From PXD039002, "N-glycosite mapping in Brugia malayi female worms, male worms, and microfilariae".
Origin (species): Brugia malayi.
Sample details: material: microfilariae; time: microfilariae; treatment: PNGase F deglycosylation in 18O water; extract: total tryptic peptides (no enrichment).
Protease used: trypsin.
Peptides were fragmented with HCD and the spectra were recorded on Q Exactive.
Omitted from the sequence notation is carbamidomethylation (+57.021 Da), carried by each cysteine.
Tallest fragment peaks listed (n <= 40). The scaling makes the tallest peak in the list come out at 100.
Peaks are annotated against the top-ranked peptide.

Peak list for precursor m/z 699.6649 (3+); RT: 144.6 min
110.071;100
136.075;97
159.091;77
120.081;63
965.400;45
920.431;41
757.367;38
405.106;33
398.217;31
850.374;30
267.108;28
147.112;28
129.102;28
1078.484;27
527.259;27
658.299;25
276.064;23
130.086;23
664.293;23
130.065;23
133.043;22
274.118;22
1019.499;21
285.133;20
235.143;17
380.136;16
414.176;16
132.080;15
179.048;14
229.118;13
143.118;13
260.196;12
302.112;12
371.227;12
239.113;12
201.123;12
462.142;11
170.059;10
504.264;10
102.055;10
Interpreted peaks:
147.112,y1
260.196,y2
504.264,y4
664.293,y5
850.374,y6
965.400,y7
1078.484,y8
398.217,b3
527.259,b4
658.299,b5
757.367,b6
920.431,b7
1019.499,b8
129.102,y1-H2O
130.086,y1-NH3
371.227,y3-H2O
201.123,internal LD-CO
229.118,internal LD
239.113,internal HE-CO
267.108,internal HE
274.118,internal DW-CO
276.064,internal CD
285.133,internal FH
302.112,internal DW
405.106,internal CDE
414.176,internal FHE
462.142,internal DWC
102.055,imm(E)
110.071,imm(H)
120.081,imm(F)
133.043,imm(C(cam))
136.075,imm(Y)
159.091,imm(W)
Putative peptide: IFHEMVYVLDWCDEIK, probability 99%
Molecular formula: C97H141N21O27S2
Calculated monoisotopic mass: 2095.9747 Da
Explained intensity: 90%
Bond coverage: 12 of 15
Stretches of unproven order: I1-H3, D13-E14